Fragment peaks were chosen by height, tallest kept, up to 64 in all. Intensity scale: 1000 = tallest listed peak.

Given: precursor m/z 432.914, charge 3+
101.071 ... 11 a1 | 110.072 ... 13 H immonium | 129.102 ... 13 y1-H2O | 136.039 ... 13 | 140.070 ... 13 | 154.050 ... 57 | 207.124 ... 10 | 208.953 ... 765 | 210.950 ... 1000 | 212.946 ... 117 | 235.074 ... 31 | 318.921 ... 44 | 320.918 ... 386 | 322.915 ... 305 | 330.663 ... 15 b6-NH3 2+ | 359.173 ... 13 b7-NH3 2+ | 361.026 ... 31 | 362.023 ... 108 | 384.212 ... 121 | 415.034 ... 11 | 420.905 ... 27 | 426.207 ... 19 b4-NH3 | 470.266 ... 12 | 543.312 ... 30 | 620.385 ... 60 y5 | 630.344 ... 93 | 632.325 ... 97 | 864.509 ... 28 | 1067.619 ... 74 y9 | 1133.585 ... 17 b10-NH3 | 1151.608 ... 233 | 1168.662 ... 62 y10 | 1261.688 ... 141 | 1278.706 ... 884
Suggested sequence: QTGRPHGFLRK
Est. probability: 0.90
Chemical formula: C57H93N21O14
Calculated monoisotopic mass: 1295.7211 Da
Cleavages seen: 3 of 10
Organism: Escherichia coli
Neutral mass: 1295.720 Da

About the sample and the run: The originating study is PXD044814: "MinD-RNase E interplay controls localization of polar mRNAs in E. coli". The sample analysed here came from Escherichia coli. Sample conditions: strain: chi1488 (minicell-producing); material: minicells (cell poles); extract: anti-GFP pull-down of MS2-GFP-bound RNA, on-bead tryptic digest. Protease used: trypsin. MS instrument: Q Exactive Plus. Fragments with a clear isotope pattern were recalculated as singly charged ions.